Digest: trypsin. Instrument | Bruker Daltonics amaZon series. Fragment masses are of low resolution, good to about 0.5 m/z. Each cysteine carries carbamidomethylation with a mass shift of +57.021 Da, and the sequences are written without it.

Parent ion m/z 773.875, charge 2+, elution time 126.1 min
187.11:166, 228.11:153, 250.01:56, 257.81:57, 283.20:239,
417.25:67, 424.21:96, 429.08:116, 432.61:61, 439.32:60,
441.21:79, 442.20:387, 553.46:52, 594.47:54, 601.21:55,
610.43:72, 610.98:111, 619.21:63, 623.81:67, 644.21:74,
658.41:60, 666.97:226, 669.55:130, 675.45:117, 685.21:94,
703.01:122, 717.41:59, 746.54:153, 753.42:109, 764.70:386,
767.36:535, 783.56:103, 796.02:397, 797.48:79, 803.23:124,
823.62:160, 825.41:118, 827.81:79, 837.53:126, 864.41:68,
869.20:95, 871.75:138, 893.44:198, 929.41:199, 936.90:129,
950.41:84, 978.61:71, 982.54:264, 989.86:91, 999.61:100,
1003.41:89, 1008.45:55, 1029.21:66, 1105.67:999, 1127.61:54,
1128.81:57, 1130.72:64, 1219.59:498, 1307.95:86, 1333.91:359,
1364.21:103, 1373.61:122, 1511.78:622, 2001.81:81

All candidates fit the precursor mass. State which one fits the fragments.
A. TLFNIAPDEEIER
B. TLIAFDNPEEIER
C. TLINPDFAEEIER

Option C: TLINPDFAEEIER. Matches (b and y ions) = 4 for A, 6 for B and 12 for C.

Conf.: 0.99
Peak assignments:
ion	m/z
a2	187.11
y3	417.25
b4-H2O	424.21
b4	442.20
y9(2+)	553.46
y10-H2O(2+)	601.21
y10(2+)	610.43
y11(2+)	666.97
y5	675.45
y6	746.54
p-H2O(2+)	764.70
b7-H2O	783.56
y7	893.44
y8	1008.45
y9	1105.67
b10	1130.72
y10	1219.59